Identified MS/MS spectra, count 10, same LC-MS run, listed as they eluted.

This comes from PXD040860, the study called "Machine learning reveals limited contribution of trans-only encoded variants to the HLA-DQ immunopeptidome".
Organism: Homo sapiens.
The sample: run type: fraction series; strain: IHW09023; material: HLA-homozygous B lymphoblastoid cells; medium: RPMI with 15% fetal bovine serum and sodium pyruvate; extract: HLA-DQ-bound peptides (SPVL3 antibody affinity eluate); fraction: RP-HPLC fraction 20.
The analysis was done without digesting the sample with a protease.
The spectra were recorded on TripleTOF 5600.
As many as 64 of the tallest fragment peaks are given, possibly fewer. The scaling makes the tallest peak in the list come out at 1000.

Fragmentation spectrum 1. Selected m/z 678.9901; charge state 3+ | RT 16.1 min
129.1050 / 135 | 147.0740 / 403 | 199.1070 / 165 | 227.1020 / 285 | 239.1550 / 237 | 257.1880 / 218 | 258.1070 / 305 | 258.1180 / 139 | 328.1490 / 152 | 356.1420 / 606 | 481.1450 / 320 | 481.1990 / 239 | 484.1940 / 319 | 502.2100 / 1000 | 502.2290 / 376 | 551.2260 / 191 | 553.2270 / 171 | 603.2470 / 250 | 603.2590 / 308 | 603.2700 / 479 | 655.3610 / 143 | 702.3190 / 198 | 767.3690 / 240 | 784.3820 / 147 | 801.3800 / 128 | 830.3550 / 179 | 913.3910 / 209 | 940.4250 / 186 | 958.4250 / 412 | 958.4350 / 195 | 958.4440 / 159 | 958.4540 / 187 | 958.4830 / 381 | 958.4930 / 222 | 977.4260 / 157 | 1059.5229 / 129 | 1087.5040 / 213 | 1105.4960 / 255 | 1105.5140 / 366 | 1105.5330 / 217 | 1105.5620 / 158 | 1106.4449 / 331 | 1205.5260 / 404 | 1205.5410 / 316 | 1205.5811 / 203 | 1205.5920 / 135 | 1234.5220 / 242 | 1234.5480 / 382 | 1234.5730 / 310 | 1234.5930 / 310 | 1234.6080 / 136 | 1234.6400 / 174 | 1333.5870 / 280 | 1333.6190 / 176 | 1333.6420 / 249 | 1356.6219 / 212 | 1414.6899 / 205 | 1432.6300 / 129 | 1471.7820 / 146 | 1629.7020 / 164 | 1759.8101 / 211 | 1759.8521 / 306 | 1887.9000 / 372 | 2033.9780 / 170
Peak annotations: y1 +Q at 147.0740, y4 +PEE at 502.2100, y5 +T at 603.2590, y6 +V at 702.3190, y7 +V at 801.3800, b10 at 958.4440, b11 +F at 1105.5140, b12 +E at 1234.5480, b13 +V at 1333.6190, b15(2+) +VT at 767.3690, b17 +PE at 1759.8521, y2-H2O at 258.1070, y4-H2O at 484.1940, b10-H2O at 940.4250, b11-H2O at 1087.5040, b14-H2O at 1414.6899, internal TPE at 328.1490, internal PEE at 356.1420
Putative IDs:
1. KPPSSGTSSEFEVVTPEEQ (prob. 0.90)

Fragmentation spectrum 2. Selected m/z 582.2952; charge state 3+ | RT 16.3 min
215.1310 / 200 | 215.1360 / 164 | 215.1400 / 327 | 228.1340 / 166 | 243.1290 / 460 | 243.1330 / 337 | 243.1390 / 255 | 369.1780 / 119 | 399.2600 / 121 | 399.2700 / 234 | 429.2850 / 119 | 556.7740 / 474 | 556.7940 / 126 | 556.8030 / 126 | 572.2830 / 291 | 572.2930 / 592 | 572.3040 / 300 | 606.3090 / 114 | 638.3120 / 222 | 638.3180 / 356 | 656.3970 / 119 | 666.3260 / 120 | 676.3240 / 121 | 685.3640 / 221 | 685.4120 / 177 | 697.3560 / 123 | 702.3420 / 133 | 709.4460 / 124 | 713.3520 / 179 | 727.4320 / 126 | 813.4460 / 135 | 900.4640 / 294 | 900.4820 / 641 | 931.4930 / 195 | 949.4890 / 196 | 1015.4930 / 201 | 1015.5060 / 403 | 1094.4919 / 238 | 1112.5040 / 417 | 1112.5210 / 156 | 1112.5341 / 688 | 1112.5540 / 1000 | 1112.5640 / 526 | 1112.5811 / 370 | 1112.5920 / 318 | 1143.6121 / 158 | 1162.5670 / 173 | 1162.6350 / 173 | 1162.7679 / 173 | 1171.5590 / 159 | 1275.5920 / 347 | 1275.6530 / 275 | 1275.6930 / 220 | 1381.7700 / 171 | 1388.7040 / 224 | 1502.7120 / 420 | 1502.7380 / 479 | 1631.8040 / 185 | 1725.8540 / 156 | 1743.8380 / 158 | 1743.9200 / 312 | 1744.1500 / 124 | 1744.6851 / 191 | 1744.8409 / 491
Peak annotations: y4 at 572.2930, y6 +QI at 813.4460, y7 +S at 900.4640, y8 +D at 1015.4930, y9 +P at 1112.5540, y9(2+) at 556.7740, y10 +Y at 1275.5920, y10(2+) at 638.3120, y11 +I at 1388.7040, y12 +N at 1502.7380, y13 +E at 1631.8040, b2 +LE at 243.1330, b6-NH3 at 713.3520, a2 at 215.1400
Putative IDs:
1. LENIYPDSQIPRHY (prob. 0.99)

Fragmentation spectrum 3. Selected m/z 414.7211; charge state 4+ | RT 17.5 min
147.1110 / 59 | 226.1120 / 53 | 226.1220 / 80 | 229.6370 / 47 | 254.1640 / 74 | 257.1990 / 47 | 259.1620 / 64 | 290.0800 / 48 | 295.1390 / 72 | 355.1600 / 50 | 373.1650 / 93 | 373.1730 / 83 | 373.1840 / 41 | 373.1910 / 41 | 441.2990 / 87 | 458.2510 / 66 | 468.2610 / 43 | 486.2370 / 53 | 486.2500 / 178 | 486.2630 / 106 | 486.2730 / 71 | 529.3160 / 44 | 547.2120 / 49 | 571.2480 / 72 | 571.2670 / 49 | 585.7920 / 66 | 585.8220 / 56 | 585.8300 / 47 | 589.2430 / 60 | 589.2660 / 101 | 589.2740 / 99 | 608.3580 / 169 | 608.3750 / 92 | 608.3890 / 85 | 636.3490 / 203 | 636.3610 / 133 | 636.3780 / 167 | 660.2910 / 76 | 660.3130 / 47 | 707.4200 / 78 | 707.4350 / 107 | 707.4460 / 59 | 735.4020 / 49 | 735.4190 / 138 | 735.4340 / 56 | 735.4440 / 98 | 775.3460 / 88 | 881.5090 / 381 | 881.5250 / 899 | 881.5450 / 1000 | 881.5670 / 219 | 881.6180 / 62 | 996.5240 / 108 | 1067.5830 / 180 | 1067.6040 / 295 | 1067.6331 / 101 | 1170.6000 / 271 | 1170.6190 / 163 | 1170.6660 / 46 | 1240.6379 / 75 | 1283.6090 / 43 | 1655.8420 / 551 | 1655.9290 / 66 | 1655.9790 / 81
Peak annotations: y1 +K at 147.1110, y4 +PWV at 529.3160, y7 +PRV at 881.5450, y9 +AD at 1067.6040, y10 +C at 1170.6000, b3 +DKE at 373.1730, b4 +I at 486.2500, b5 +C at 589.2660, b5(2+) at 295.1390, b6 +A at 660.3130, b2-H2O at 226.1220, b3-H2O at 355.1600, b5-H2O at 571.2480, internal CAD at 290.0800, internal DPRV at 468.2610, internal PRVPW at 636.3610, internal PRVPWV at 735.4340
Putative IDs:
1. DKEICADPRVPWVK (prob. 0.99)

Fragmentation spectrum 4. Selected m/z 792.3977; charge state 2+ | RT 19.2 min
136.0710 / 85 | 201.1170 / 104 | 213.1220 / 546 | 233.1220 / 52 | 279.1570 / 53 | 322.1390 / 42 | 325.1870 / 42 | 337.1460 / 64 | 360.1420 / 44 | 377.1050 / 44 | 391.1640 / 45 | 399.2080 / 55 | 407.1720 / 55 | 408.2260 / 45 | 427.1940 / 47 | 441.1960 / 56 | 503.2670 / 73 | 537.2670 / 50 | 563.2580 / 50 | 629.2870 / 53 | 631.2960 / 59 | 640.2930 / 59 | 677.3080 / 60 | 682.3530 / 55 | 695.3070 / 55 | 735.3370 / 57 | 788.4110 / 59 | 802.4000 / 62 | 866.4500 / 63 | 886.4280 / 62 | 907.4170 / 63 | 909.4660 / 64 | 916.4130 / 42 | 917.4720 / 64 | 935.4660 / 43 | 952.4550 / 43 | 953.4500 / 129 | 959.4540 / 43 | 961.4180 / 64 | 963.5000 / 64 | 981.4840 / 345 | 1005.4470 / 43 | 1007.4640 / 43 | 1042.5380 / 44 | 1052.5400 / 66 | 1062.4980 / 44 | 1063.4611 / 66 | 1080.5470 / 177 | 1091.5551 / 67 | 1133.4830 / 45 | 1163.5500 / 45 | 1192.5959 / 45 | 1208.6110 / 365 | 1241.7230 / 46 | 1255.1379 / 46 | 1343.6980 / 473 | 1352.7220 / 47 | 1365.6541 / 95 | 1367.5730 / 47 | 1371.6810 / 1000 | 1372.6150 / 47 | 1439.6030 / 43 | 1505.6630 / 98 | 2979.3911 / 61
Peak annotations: y2 +PP at 213.1220, b4 at 399.2080, b9 at 866.4500, b10 +D at 981.4840, b11 +V at 1080.5470, b12 +Q at 1208.6110, b13 +Y at 1371.6810
Putative IDs:
1. GQRGPGAELDVQYPP (prob. 0.90)

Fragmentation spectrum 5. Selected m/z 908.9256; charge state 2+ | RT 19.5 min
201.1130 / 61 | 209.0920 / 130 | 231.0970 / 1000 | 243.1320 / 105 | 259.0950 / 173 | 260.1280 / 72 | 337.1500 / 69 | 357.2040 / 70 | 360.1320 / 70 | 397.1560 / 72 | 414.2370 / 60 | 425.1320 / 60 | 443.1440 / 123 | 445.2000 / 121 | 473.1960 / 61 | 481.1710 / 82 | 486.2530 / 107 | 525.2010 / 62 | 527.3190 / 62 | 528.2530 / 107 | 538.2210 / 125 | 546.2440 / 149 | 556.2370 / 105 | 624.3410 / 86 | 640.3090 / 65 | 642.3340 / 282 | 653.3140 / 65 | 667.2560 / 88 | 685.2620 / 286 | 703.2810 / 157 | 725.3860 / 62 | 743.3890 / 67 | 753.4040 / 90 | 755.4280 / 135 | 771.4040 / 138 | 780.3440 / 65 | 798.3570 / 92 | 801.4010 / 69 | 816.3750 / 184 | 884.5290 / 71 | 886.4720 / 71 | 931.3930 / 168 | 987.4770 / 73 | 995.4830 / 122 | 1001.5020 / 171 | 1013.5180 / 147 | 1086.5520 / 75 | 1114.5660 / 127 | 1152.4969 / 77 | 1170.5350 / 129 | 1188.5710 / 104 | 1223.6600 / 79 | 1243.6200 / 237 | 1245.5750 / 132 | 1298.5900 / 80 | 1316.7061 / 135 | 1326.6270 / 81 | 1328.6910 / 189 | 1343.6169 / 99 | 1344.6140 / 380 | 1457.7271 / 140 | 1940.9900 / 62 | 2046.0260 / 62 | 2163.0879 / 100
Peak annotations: y2 +PD at 231.0970, y10 at 1114.5660, y11 +E at 1243.6200, b2 +EE at 259.0950, b6 at 703.2810, b7 +I at 816.3750, b8 +D at 931.3930, b12 at 1344.6140, b13 +I at 1457.7271, b4-H2O at 443.1440, b6-H2O at 685.2620, b7-H2O at 798.3570, b10-H2O at 1170.5350, b12-H2O at 1326.6270, internal KEGV at 414.2370
Putative IDs:
1. EESDLEIDKEGVIEPD (prob. 0.99)

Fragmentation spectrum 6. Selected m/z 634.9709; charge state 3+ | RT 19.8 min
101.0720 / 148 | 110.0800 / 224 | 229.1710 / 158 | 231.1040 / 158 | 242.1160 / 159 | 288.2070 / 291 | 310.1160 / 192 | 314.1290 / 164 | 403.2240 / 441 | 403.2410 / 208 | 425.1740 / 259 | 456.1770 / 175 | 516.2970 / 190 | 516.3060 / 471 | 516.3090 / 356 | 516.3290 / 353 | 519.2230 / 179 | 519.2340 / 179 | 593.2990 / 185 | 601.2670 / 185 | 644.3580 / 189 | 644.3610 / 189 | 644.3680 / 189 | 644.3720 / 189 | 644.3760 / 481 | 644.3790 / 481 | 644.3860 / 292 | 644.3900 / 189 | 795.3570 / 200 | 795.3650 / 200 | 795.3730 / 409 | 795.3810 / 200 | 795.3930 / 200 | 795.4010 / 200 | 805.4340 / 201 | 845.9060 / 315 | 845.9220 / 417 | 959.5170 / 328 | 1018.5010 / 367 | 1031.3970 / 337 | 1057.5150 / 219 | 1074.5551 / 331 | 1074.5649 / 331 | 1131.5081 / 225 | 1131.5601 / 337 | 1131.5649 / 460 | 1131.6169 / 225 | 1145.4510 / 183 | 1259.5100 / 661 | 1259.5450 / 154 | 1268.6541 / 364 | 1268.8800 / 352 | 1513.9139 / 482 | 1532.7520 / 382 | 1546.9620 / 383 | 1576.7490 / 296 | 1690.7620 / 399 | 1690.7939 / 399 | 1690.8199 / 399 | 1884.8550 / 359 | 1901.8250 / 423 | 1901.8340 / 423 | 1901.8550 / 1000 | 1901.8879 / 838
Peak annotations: y2 +RI at 288.2070, y3 +D at 403.2240, y4 +L at 516.3090, y5 +Q at 644.3720, y8 +SDL at 959.5170, y9 +D at 1074.5551, y10 +G at 1131.5649, y13 +TYH at 1532.7520, y14(2+) +G at 795.3810, y15 +T at 1690.7939, y15(2+) at 845.9060, b3 +DPT at 314.1290, b10 at 1031.3970, b12 +DL at 1259.5100, y9-NH3 at 1057.5150, internal HGD at 310.1160, Q immonium at 101.0720
Putative IDs:
1. DPTGTYHGDSDLQLDRI (prob. 0.99)

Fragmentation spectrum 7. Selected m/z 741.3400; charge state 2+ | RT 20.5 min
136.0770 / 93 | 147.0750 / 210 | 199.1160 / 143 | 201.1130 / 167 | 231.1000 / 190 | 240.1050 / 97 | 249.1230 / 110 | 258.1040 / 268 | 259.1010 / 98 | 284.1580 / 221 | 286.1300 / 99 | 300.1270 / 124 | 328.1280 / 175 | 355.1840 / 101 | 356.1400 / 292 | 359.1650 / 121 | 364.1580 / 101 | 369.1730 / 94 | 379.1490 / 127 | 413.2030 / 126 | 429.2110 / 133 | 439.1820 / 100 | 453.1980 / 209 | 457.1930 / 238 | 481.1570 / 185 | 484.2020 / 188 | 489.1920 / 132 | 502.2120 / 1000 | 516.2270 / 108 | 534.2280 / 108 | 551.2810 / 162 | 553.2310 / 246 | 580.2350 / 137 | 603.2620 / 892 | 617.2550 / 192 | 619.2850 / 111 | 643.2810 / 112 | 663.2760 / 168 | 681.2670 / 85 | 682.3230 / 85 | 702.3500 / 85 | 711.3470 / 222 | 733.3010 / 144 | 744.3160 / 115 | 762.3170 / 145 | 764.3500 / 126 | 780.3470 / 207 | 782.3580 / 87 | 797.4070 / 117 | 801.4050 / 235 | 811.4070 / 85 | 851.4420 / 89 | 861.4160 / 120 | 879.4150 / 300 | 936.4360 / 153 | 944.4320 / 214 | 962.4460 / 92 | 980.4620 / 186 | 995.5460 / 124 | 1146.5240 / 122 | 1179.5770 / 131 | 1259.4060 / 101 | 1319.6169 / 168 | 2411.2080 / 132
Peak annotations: y1 +Q at 147.0750, y4 +PEE at 502.2120, y5 +T at 603.2620, y7 +VV at 801.4050, b6 at 681.2670, b7 +V at 780.3470, b8 +V at 879.4150, b9 +T at 980.4620, y4-H2O at 484.2020, b3-H2O at 258.1040, b5-H2O at 534.2280, b7-H2O at 762.3170, b8-H2O at 861.4160, b9-H2O at 962.4460, internal TPEE at 457.1930
Putative IDs:
1. TSSEFEVVTPEEQ (prob. 0.90)

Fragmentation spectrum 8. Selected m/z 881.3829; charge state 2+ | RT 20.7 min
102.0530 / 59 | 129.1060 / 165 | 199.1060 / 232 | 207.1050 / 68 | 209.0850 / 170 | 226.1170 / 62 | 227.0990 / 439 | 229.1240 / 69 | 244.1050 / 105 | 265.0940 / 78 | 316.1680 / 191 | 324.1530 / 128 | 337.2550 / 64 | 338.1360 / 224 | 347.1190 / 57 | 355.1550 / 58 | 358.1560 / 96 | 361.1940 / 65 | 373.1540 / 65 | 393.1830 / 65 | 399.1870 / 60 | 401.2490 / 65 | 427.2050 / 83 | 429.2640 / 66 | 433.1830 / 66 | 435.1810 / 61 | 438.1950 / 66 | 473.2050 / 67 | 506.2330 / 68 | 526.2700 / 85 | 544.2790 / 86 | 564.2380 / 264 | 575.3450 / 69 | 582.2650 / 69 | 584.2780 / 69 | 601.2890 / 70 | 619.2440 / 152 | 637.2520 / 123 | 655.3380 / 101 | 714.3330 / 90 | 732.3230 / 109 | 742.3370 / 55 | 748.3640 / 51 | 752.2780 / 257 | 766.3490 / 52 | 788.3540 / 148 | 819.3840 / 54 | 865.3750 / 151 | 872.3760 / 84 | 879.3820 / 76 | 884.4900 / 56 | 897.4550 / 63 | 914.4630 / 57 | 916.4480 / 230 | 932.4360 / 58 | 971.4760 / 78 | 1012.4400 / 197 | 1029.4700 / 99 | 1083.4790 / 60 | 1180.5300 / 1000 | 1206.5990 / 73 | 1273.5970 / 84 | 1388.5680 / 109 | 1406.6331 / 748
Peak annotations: y3 +KMD at 393.1830, y5 +ED at 637.2520, y6 +D at 752.2780, y7 +I at 865.3750, y7(2+) at 433.1830, y8 +F at 1012.4400, y9 +A at 1083.4790, y10 +P at 1180.5300, y12 +PE at 1406.6331, b2 +EP at 227.0990, y5-H2O at 619.2440, y10-NH3(2+) at 582.2650, b3-H2O at 338.1360, b4-H2O at 435.1810, b5-H2O at 564.2380, b7-H2O at 732.3230, b8-H2O at 879.3820, a1 at 102.0530, a2 at 199.1060, parent-H2O(2+) at 872.3760, internal PAF at 316.1680, internal PAFID at 544.2790
Putative IDs:
1. EPEPEPAFIDEDKMD (prob. 0.99)

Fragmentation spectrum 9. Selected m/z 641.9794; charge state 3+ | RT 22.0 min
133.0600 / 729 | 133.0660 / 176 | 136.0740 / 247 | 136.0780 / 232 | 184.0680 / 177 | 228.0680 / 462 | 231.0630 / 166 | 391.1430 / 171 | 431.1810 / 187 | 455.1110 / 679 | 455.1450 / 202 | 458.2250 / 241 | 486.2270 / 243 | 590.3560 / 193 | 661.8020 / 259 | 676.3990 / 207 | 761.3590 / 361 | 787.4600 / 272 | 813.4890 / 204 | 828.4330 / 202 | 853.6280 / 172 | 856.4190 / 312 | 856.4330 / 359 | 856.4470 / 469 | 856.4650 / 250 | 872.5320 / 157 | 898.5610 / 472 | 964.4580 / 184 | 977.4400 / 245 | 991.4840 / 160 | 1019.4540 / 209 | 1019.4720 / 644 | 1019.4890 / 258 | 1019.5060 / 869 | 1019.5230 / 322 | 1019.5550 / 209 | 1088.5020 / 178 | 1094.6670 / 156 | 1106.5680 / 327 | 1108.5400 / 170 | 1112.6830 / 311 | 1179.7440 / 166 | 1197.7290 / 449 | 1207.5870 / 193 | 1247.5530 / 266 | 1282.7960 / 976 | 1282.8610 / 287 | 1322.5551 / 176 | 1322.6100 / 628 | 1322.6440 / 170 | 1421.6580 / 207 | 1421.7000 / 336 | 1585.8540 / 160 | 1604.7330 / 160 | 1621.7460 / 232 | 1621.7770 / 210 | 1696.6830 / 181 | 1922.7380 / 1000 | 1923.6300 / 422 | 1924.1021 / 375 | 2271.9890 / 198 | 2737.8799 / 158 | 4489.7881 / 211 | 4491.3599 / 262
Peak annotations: y1 +N at 133.0600, b4 at 458.2250, b7 +RQN at 856.4330, b8 +Y at 1019.4890, b10 +ST at 1207.5870, b11 +D at 1322.6100, b11(2+) at 661.8020, b12 +V at 1421.6580, b14 +EA at 1621.7460, y5-NH3 at 486.2270, b9-H2O at 1088.5020, b14-NH3 at 1604.7330, a7 at 828.4330, Y immonium at 136.0740
Putative IDs:
1. [Acetyl]-SSQIRQNYSTDVEAAVN (prob. 0.99)

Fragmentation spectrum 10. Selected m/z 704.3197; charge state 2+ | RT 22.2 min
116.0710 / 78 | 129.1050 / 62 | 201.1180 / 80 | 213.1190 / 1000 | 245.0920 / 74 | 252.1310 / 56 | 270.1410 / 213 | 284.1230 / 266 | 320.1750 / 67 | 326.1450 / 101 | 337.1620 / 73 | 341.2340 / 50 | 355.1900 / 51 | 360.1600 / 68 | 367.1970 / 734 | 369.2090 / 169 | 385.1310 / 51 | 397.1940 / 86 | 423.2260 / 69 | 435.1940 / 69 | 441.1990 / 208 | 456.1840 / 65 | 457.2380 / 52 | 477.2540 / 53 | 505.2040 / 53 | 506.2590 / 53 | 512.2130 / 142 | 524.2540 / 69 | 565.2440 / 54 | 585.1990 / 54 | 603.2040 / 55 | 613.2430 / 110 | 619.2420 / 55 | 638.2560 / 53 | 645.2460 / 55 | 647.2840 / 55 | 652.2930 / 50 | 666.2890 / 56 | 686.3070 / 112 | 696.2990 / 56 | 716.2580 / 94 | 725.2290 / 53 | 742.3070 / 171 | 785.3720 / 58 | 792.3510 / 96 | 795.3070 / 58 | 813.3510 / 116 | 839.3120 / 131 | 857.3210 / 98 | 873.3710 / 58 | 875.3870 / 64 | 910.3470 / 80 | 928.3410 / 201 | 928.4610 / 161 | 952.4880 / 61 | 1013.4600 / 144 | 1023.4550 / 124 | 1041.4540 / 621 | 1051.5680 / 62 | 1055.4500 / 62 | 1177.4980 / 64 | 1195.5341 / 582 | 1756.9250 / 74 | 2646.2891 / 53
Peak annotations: y1 +P at 116.0710, y3 +GP at 270.1410, y4 +P at 367.1970, b3 +APD at 284.1230, b9 at 928.3410, b10 +L at 1041.4540, b12 +PG at 1195.5341, b8-H2O at 795.3070, b9-H2O at 910.3470, b12-H2O at 1177.4980, internal PDID at 441.1990, internal PDIDGD at 613.2430
Putative IDs:
1. APDIDGDEDLPGPP (prob. 0.90)